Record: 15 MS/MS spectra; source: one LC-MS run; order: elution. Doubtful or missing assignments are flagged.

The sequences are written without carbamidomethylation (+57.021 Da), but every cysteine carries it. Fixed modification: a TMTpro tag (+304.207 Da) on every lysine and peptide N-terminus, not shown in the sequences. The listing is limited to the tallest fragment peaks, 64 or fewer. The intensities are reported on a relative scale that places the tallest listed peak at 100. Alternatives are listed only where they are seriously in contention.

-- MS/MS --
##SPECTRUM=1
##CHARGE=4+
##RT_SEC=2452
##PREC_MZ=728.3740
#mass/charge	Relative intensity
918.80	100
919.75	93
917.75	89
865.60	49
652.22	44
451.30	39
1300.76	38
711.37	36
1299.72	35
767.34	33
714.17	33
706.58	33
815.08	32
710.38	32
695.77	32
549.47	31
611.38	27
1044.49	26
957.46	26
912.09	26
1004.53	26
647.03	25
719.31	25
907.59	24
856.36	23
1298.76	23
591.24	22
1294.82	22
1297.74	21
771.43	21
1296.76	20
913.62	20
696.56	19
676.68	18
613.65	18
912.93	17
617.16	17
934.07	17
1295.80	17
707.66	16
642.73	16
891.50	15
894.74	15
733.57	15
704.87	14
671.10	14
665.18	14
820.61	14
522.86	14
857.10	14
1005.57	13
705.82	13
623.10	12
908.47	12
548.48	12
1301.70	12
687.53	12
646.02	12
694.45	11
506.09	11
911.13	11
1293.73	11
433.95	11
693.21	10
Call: KEACPTGLYTHSGECCK
Certainty: confident
Ion assignments: {"433.95": "b2^2", "451.30": "y1", "522.86": "y6^2", "549.47": "b4^2", "611.38": "y2", "652.22": "b12^3", "714.17": "b14^3", "733.57": "b8^2", "771.43": "y3", "815.08": "b9^2", "865.60": "b10^2", "907.59": "y13^2", "934.07": "b11^2", "957.46": "y5", "1044.49": "y6"}

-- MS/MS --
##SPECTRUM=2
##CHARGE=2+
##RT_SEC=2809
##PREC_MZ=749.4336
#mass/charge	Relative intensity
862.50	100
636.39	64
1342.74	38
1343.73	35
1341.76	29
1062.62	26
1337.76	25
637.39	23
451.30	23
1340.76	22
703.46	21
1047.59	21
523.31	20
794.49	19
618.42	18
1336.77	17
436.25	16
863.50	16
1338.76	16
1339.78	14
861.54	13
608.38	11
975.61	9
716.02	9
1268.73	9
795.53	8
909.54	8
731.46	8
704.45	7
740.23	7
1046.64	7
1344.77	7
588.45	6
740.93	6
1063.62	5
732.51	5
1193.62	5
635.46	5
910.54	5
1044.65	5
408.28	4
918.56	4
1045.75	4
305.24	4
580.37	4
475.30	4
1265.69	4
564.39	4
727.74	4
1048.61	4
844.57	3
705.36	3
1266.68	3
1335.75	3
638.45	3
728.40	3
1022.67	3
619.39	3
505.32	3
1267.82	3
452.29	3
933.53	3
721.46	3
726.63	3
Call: MSLPQGEK
Certainty: confident
Ion assignments: {"408.28": "a1", "436.25": "b1", "451.30": "y1", "452.29": "y1 13C", "505.32": "b2-H2O", "523.31": "b2", "580.37": "y2", "608.38": "a3", "618.42": "b3-H2O", "636.39": "b3", "637.39": "y3", "638.45": "y3 13C", "861.54": "b5", "862.50": "y5", "863.50": "y5 13C", "918.56": "b6", "975.61": "y6", "1044.65": "y7-H2O", "1047.59": "b7", "1048.61": "b7 13C", "1062.62": "y7", "1063.62": "y7 13C"}

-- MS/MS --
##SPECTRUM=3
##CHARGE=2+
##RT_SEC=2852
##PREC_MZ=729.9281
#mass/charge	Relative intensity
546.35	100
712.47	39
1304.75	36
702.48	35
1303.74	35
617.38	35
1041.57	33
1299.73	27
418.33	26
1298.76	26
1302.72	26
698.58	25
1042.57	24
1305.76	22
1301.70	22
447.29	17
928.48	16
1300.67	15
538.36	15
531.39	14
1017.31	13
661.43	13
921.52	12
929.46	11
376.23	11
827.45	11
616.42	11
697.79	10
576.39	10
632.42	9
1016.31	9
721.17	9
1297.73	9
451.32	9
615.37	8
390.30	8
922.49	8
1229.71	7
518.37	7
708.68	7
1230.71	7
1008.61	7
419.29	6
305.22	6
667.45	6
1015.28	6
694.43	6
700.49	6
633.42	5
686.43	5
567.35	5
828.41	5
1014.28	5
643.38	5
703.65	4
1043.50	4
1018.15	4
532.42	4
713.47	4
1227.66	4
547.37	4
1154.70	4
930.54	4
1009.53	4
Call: ILTCESK
Certainty: fairly confident
Ion assignments: {"390.30": "a1", "418.33": "b1", "419.29": "b1 13C", "451.32": "y1", "531.39": "b2", "532.42": "b2 13C", "538.36": "y2", "615.37": "b3-NH3", "632.42": "b3", "633.42": "b3 13C", "667.45": "y3", "721.17": "p-H2O^2", "827.45": "y4", "828.41": "y4 13C", "921.52": "b5", "922.49": "b5 13C", "928.48": "y5", "929.46": "y5 13C", "1008.61": "b6", "1009.53": "b6 13C", "1041.57": "y6", "1042.57": "y6 13C"}

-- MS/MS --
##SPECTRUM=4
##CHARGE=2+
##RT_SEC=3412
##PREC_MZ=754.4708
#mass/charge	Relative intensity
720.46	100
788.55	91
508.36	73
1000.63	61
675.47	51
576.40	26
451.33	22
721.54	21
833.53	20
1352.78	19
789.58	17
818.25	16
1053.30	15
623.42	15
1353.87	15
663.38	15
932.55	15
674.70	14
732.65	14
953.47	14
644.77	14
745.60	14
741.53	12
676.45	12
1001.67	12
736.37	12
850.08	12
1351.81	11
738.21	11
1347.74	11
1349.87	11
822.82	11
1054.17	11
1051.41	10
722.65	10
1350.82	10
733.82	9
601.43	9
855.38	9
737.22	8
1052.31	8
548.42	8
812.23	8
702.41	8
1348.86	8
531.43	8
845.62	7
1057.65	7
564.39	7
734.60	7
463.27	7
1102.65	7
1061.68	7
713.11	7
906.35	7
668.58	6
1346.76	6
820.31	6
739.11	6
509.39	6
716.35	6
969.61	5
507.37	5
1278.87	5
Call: TGIVLPN(deam)GK
Certainty: confident
Ion assignments: {"451.33": "y1", "463.27": "b2", "508.36": "y2", "509.39": "y2 13C", "548.42": "a3", "576.40": "b3", "623.42": "y3", "675.47": "b4", "676.45": "b4 13C", "702.41": "y4-H2O", "720.46": "y4", "721.54": "y4 13C", "745.60": "p-H2O^2", "788.55": "b5", "789.58": "b5 13C", "833.53": "y5", "932.55": "y6", "1000.63": "b7", "1001.67": "b7 13C", "1057.65": "b8", "1102.65": "y8"}

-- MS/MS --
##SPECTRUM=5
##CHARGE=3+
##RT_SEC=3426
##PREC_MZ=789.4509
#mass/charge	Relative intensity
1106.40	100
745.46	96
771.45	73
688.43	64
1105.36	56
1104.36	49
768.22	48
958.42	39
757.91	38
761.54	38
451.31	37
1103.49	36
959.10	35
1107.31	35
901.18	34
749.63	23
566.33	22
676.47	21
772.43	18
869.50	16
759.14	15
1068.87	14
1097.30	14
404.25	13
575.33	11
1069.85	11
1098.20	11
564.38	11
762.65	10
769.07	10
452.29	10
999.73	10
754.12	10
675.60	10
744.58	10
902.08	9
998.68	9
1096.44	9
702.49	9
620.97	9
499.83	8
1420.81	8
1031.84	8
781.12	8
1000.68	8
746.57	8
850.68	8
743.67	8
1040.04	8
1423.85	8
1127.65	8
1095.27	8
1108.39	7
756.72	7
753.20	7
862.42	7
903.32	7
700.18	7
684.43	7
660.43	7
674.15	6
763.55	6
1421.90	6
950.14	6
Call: FNTSDVSAIEKN(deam)K
Certainty: confident
Ion assignments: {"451.31": "y1", "499.83": "y3^2", "566.33": "y2 or b2", "700.18": "y7^2", "749.63": "y8^2", "850.68": "y10^2", "869.50": "b5", "901.18": "y11^2 or b11^2", "958.42": "b12^2 or y12^2", "998.68": "y3", "1127.65": "y4"}

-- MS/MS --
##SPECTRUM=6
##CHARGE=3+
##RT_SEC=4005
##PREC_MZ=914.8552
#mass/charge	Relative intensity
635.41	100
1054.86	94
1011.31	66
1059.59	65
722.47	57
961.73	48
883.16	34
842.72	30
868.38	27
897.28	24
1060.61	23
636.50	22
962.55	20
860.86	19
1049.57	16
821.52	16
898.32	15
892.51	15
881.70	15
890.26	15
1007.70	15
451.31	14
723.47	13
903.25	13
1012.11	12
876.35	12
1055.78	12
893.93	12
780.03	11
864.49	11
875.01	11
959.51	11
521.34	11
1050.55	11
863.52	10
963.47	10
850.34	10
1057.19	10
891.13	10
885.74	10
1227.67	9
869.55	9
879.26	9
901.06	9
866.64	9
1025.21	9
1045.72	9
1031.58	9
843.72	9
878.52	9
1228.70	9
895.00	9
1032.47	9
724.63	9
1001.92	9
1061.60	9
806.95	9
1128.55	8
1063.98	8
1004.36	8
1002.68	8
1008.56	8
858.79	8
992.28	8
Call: PSPVSSTVPAPSPLSAAAVSPSK
Certainty: fairly confident
Ion assignments: {"451.31": "y1", "521.34": "y2-NH3", "635.41": "y3", "636.50": "y3 13C", "722.47": "y4", "723.47": "y4 13C", "821.52": "y5", "842.72": "y15^2", "883.16": "y16-H2O^2", "892.51": "y6", "961.73": "b18^2", "1011.31": "b19^2", "1031.58": "a8", "1045.72": "b20-H2O^2", "1054.86": "b20^2", "1059.59": "b8", "1060.61": "b8 13C", "1227.67": "b10", "1228.70": "b10 13C"}

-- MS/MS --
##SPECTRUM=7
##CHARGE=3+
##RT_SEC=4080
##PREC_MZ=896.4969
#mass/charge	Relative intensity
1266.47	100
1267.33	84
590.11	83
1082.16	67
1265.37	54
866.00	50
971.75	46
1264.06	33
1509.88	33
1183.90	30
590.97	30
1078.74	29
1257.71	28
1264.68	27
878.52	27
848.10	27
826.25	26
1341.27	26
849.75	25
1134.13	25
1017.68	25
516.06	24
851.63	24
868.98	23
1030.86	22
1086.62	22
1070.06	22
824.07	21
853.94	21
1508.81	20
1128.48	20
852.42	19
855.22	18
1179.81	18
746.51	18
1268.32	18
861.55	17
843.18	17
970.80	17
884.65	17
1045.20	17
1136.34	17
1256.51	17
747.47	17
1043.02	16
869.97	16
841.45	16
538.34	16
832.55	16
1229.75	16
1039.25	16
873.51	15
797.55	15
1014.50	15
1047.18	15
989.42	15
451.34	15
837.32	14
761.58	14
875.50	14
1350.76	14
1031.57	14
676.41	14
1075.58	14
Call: QVGATVEFTVGDKPVN(deam)NFR
Certainty: tentative
Alternative assignments: QVGATVEFTVGDKPVNN(deam)FR - tentative; QVGATVEFTVGDKPVNNFR with an M+1 precursor - doubtful
Ion assignments (top candidate): {"676.41": "y9^2", "761.58": "b5", "832.55": "a6", "989.42": "b7", "1014.50": "y15^2", "1078.74": "y17^2", "1128.48": "y18^2", "1179.81": "y7", "1183.90": "b17^2", "1508.81": "b12"}

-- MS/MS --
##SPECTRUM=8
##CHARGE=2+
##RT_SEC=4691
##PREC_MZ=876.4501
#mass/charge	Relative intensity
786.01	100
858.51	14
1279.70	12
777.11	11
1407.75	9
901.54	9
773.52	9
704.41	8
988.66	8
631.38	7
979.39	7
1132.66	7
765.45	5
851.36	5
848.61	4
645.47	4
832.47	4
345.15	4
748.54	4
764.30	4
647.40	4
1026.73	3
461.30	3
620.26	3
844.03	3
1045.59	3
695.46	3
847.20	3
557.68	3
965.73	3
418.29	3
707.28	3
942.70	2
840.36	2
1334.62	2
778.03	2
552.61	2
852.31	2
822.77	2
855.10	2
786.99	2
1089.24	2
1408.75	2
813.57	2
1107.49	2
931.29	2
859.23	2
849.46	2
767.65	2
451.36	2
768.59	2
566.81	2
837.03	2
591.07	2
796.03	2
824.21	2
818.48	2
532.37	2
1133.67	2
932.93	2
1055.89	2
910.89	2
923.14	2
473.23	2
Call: LNLQQSGSFQYY
Certainty: confident
Ion assignments: {"345.15": "y2", "418.29": "b1", "473.23": "y3", "532.37": "b2", "620.26": "y4", "645.47": "b3", "707.28": "y5", "764.30": "y6", "773.52": "b4", "851.36": "y7", "852.31": "y7 13C", "901.54": "b5", "979.39": "y8", "988.66": "b6", "1045.59": "b7", "1107.49": "y9", "1132.66": "b8", "1133.67": "b8 13C", "1279.70": "b9", "1334.62": "y11", "1407.75": "b10", "1408.75": "b10 13C"}

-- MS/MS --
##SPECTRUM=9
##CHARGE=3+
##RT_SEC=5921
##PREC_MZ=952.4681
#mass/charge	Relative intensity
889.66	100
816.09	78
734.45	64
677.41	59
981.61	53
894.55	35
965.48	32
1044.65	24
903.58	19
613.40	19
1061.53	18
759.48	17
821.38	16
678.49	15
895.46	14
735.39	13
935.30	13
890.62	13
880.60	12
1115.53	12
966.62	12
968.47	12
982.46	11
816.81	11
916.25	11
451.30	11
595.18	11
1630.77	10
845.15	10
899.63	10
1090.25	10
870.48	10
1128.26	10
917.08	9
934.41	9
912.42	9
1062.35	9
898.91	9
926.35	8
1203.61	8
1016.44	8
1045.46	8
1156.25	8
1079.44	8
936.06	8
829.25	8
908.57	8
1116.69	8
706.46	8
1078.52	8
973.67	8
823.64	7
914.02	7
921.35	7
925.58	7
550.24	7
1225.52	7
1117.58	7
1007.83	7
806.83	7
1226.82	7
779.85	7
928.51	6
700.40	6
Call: CLQDFFGDDDIFIACGPEK
Certainty: confident
Ion assignments: {"451.30": "y1", "550.24": "a2", "613.40": "y8^2", "677.41": "y3", "678.49": "y3 13C", "706.46": "b3", "734.45": "y4", "735.39": "y4 13C", "759.48": "b10^2", "806.83": "b11-H2O^2", "816.09": "b11^2", "821.38": "b4", "880.60": "b12-H2O^2", "889.66": "b12^2", "894.55": "y5", "895.46": "y5 13C", "965.48": "y6", "966.62": "y6 13C", "968.47": "b5", "981.61": "b14^2", "1061.53": "b15^2 or y7-NH3", "1078.52": "y7", "1090.25": "b16^2", "1115.53": "b6", "1116.69": "b6 13C", "1225.52": "y8", "1630.77": "b11"}

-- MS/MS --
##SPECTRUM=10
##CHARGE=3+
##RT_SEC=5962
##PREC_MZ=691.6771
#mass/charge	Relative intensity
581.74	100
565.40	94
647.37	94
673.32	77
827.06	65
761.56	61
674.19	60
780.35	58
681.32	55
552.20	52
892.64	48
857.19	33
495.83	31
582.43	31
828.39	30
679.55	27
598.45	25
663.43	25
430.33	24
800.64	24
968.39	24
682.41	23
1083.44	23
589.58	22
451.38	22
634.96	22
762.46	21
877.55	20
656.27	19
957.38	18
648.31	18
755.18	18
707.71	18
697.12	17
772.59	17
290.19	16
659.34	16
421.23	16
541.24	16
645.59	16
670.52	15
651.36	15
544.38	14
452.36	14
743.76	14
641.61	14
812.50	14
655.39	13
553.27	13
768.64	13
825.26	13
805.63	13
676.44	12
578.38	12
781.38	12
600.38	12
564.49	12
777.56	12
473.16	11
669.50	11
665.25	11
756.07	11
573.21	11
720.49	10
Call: FIPGSALN(deam)GMVEMMDR
Certainty: confident
Ion assignments: {"290.19": "y2", "421.23": "y3", "552.20": "y4", "553.27": "y4 13C", "565.40": "b2", "581.74": "b9^2", "647.37": "b10^2", "681.32": "y5", "682.41": "y5 13C", "697.12": "b11^2", "755.18": "y14^2", "761.56": "b12^2", "780.35": "y6", "781.38": "y6 13C", "827.06": "b13^2", "877.55": "b6", "892.64": "b14^2", "968.39": "y8", "1083.44": "y9"}

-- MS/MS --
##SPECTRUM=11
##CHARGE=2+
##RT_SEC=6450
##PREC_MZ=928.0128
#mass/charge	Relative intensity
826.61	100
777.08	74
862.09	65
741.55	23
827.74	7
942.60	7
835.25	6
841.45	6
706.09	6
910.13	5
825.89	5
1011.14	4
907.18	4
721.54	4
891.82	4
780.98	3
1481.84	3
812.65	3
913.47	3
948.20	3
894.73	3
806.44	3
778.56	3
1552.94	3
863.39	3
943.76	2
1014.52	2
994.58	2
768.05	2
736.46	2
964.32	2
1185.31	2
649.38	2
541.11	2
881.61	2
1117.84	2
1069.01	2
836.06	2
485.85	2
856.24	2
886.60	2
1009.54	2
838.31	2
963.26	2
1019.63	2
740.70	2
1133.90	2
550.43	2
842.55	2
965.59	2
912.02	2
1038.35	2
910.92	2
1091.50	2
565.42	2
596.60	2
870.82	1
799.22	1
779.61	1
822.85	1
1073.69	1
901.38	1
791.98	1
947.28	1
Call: FIYITPEELAAVAN
Certainty: fairly confident
Ion assignments: {"741.55": "b10^2", "841.45": "b4", "842.55": "b4 13C", "913.47": "y9", "942.60": "b5", "943.76": "b5 13C", "1014.52": "y10", "1481.84": "b10", "1552.94": "b11"}

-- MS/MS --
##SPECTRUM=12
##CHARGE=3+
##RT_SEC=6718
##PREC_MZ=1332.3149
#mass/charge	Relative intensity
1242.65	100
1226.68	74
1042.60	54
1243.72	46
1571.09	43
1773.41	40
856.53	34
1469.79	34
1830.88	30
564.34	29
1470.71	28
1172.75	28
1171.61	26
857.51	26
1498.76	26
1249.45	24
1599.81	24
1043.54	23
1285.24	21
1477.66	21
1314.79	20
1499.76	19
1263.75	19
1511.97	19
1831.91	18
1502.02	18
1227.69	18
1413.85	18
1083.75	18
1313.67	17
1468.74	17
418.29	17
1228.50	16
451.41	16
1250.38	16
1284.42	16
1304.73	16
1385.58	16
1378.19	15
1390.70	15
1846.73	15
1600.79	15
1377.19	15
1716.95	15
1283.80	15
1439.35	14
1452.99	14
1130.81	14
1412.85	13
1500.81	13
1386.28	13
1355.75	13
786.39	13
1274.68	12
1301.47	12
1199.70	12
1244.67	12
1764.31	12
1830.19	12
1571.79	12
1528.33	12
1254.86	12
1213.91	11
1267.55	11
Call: IN(deam)GCYEALSGGATTEGFEDFTGGIAEWYELK
Certainty: leaning
Ion assignments: {"418.29": "b1", "451.41": "y1", "564.34": "y2", "856.53": "y4", "1042.60": "y5", "1043.54": "y5 13C", "1083.75": "y16^2", "1171.61": "y6", "1226.68": "b8", "1227.69": "b8 13C", "1242.65": "y7", "1243.72": "y7 13C", "1249.45": "y19^2", "1263.75": "b21^2", "1313.67": "b9", "1355.75": "y8", "1377.19": "b24^2", "1385.58": "y23^2", "1412.85": "y9 or b25^2", "1469.79": "y10", "1470.71": "y10 13C", "1477.66": "b26^2 or y25^2", "1498.76": "b12", "1499.76": "b12 13C", "1571.09": "y11", "1571.79": "a13", "1599.81": "b13", "1600.79": "b13 13C"}

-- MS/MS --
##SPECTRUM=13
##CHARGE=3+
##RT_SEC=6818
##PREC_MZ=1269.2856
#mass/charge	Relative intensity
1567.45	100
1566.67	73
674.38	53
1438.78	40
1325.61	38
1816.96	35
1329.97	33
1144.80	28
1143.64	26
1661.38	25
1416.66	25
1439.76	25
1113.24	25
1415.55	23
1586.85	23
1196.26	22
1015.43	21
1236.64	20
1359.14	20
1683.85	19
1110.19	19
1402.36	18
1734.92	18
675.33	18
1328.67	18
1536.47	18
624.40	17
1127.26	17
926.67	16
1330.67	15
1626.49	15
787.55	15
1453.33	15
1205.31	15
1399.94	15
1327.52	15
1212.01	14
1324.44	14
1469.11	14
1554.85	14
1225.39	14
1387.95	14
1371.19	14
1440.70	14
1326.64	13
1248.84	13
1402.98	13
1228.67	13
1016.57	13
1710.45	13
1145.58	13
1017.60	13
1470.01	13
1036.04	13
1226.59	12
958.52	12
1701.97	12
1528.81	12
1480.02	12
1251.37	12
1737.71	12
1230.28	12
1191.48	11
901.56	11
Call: GFDPFMNLVIDECVEM(ox)ATSGQQNNIGMVVIR with an M+1 precursor
Certainty: leaning
Alternative assignments: GFDPFMN(deam)LVIDECVEM(ox)ATSGQQNNIGMVVIR - doubtful
Either deamidation, or the instrument picked a heavier isotope.
Ion assignments (top candidate): {"624.40": "b3", "674.38": "y6", "675.33": "y6 13C", "787.55": "y7", "901.56": "y8", "1015.43": "y9", "1016.57": "y9 13C", "1036.04": "b15^2", "1143.64": "y10", "1230.28": "b19-H2O^2", "1325.61": "b9", "1326.64": "b9 13C", "1328.67": "y12", "1415.55": "y13", "1416.66": "y13 13C", "1438.78": "b10", "1439.76": "b10 13C", "1469.11": "y26^2", "1566.67": "b25^2", "1734.92": "y16"}

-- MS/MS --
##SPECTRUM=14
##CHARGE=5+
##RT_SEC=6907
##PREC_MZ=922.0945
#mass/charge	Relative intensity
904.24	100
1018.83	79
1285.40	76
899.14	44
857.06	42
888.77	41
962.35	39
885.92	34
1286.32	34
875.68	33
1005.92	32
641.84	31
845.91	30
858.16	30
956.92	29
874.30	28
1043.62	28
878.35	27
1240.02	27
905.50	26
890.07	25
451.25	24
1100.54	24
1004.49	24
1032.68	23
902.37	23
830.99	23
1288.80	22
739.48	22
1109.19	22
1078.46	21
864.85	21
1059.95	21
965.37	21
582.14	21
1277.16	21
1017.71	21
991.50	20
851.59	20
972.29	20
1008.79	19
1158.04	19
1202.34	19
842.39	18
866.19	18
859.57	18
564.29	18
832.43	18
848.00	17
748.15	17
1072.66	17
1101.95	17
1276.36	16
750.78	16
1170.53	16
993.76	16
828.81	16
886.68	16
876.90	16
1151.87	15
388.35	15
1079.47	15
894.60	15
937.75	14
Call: QLSEIEEEDKLLPTEDQSFNDLAHDVIHWIK with an M+2 precursor
Certainty: leaning
Ion assignments: {"451.25": "y1", "564.29": "y2", "857.06": "y19^3", "875.68": "b5", "905.50": "b10^2", "962.35": "b11^2", "1004.49": "b6", "1018.83": "b12^2", "1240.02": "b16^2 or b27^3", "1285.40": "y19^2"}

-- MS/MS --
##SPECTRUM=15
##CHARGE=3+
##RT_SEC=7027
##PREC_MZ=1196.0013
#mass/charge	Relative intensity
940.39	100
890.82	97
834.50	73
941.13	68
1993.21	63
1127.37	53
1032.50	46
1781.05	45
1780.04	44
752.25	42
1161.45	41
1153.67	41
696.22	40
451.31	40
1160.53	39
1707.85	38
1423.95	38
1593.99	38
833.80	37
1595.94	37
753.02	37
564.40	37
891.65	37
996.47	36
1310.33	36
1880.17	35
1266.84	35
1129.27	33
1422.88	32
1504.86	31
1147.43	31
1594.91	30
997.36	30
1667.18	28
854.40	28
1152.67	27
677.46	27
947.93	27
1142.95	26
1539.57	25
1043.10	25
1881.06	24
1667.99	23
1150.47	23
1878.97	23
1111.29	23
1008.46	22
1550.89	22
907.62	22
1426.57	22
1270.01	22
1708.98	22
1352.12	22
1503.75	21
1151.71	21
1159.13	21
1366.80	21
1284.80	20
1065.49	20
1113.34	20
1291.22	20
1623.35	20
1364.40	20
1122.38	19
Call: LLPQYLDQDLYIVIN(deam)GGVEETTELLK
Certainty: leaning
Ion assignments: {"451.31": "y1", "564.40": "y2", "677.46": "y3", "854.40": "y13^2", "907.62": "y5", "940.39": "b13^2", "996.47": "b14^2", "1008.46": "y6", "1032.50": "b6", "1111.29": "b17^2", "1160.53": "b18^2", "1266.84": "y8", "1422.88": "y10", "1503.75": "b10", "1707.85": "y13", "1708.98": "y13 13C", "1780.04": "b12", "1781.05": "b12 13C", "1878.97": "b13"}

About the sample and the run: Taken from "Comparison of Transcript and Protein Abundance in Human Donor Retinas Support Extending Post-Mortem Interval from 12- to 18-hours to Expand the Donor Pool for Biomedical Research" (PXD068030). Biological source: Homo sapiens. The study tested whether extending the post-mortem interval from 12 to 18 hours changes transcript and protein abundance in human donor retinas. Paired eyes from 7 donors were used: the right eye retina was preserved at 12 hours and the left eye at 18 hours. Proteins were measured by TMTpro 16-plex quantitative proteomics, with all samples in one multiplex split into high-pH fractions. Recorded for this sample: material: retina (macular punch inferior to fovea); mixed in multiplex: post-mortem interval 12 h and 18 h, 7 donors; fraction: high pH fraction 28% acetonitrile. Protein cleavage by trypsin. Mass spectrometer Orbitrap Eclipse, fragmentation CID. Fragment m/z values are accurate only to about 0.5.